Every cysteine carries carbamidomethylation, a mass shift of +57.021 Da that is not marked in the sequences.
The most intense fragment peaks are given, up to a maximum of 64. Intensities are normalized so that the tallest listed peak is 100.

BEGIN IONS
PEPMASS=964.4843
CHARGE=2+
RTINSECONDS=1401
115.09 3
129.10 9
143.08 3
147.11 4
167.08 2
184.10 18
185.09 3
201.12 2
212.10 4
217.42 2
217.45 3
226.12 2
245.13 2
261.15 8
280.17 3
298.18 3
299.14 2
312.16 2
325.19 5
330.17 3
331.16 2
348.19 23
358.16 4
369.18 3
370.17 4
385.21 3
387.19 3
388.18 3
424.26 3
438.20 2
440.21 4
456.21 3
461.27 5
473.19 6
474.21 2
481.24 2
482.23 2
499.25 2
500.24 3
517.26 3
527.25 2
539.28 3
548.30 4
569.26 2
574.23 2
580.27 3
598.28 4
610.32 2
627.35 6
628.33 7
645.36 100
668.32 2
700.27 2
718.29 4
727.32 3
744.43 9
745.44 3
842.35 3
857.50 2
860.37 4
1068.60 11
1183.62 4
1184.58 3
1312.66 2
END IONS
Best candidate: AASGTK(succ)EDPNLVPSISNK
Assignment confidence: very strong
Alternative assignments: n/a
Formula: C81H134N22O32; Mass error: +0.3 ppm; Intensity explained: 78%; Backbone bonds with an ion: 13 of 17; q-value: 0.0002; Measured neutral mass: 1926.954 Da; Residues the ladder does not order: S3-T5, P9-N10
Peak assignments: 115.09: a_2, 129.10: y_1-H2O, 143.08: b_2, 147.11: y_1, 167.08: internal-PS-H2O, 185.09: internal-PS, 201.12: internal-SI, 212.10: b_3-H2O, 261.15: y_2, 280.17: internal-PSI-H2O, 298.18: internal-PSI, 312.16: internal-TK(succ)-H2O, 325.19: internal-PNL, 330.17: internal-TK(succ), 331.16: y_3-NH3, 348.19: y_3, 358.16: internal-K(succ)E, 370.17: b_5-H2O, 385.21: internal-PSIS, 388.18: b_5, 424.26: internal-PNLV, 440.21: internal-DPNL, 461.27: y_4, 473.19: internal-K(succ)ED, 499.25: internal-PSISN, 548.30: y_5, 574.23: internal-TK(succ)ED, 598.28: b_6-H2O, 627.35: y_6-H2O, 628.33: y_6-NH3, 645.36: y_6, 727.32: b_7-H2O, 744.43: y_7, 842.35: b_8-H2O, 857.50: y_8, 860.37: b_8, 1068.60: y_10, 1183.62: y_11, 1312.66: y_12

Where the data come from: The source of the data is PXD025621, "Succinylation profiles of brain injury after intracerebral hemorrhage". Organism(s): Mus musculus. The digestion used trypsin. Which instrument and fragmentation? Q Exactive HF and HCD.